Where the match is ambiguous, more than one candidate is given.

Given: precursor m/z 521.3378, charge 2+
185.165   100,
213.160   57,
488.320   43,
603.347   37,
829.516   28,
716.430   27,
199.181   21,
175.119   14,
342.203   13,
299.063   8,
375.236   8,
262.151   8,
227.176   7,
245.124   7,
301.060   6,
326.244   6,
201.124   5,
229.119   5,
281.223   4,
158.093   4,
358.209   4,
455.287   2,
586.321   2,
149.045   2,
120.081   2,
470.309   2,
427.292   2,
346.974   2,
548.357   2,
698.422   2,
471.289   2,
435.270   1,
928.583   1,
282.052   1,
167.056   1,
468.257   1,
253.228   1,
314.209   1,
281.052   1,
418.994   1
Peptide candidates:
- LVILEVLSR 99%
Elemental formula: C48H88N12O13; Calculated mass: 1040.6594 Da; Share of listed intensity explained: 81%; Cleavages seen: 7 of 8; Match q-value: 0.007; Order taken from the database: E5-V6
Marked peaks:
185.165   100 a(2),
213.160   57 b(2),
488.320   43 unassigned,
603.347   37 y(5),
829.516   28 y(7),
716.430   27 y(6),
199.181   21 internal-IL-CO,
175.119   14 y(1),
342.203   13 internal-LEV,
299.063   8 unassigned,
375.236   8 y(3),
262.151   8 y(2),
227.176   7 internal-IL,
245.124   7 y(2)-NH3,
301.060   6 unassigned,
326.244   6 b(3),
201.124   5 internal-LS,
229.119   5 internal-EV,
281.223   4 unassigned,
158.093   4 y(1)-NH3,
358.209   4 y(3)-NH3,
455.287   2 internal-VILE,
586.321   2 y(5)-NH3,
149.045   2 unassigned,
120.081   2 unassigned,
470.309   2 unassigned,
427.292   2 unassigned,
346.974   2 unassigned,
548.357   2 unassigned,
698.422   2 y(6)-H2O,
471.289   2 unassigned,
435.270   1 unassigned,
928.583   1 y(8),
282.052   1 unassigned,
167.056   1 unassigned,
468.257   1 unassigned,
253.228   1 unassigned,
314.209   1 unassigned,
281.052   1 unassigned,
418.994   1 unassigned

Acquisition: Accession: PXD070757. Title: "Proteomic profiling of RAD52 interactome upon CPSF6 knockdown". Sample organism: Homo sapiens. The study maps proteins that co-purify with FLAG-tagged RAD52 in HEK293T cells and asks how the interactome changes when CPSF6 is depleted by shRNA. RAD52-FLAG pulldowns from CPSF6-knockdown and control-shRNA cells are compared, with an empty-vector FLAG pulldown as background control. Recorded for this sample: strain: HEK293T; material: cells; treatment: RAD52-FLAG bait; extract: anti-FLAG immunoprecipitation. For digestion, trypsin was used. MS2 spectra: HCD, acquired on Q Exactive.